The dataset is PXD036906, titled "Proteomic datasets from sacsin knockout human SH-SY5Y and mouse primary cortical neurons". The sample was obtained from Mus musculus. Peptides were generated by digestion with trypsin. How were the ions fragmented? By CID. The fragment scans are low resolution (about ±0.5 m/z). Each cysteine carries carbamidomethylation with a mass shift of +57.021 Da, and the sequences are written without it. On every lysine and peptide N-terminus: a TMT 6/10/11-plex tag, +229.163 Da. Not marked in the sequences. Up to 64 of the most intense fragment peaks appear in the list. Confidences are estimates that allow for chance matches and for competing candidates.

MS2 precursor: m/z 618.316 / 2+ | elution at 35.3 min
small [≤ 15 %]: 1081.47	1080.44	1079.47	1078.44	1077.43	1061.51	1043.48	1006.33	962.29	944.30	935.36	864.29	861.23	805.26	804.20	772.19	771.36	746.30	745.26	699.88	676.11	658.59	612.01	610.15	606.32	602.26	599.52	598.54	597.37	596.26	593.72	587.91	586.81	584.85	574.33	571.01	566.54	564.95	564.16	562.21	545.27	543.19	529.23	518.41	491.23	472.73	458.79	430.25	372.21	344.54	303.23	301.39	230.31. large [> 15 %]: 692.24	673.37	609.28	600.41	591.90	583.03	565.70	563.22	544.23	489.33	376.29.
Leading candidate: AAGDEMGTVR
Estimated confidence: 99%
Lower-ranked matches: none
Theoretical neutral mass: 1234.6179 Da; Share of listed intensity explained: 30%; Backbone bonds with an ion: 6 of 9; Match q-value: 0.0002; Protein match: Serine/threonine-protein kinase 4 (Stk4, Q9JI11); Species: Mus musculus; Measured neutral mass: 1234.617 Da; Order taken from the database: G3-D4, M6-T8
Labelled peaks: 609.28: prec-H2O++; 544.23: b4; 692.24: y6; 673.37: b5; 563.22: y5; 935.36: y9; 962.29: b8; 864.29: y8; 1061.51: b9; 944.30: b8-H2O; 564.16: y5 13C; 372.21: b2; 1043.48: b9-H2O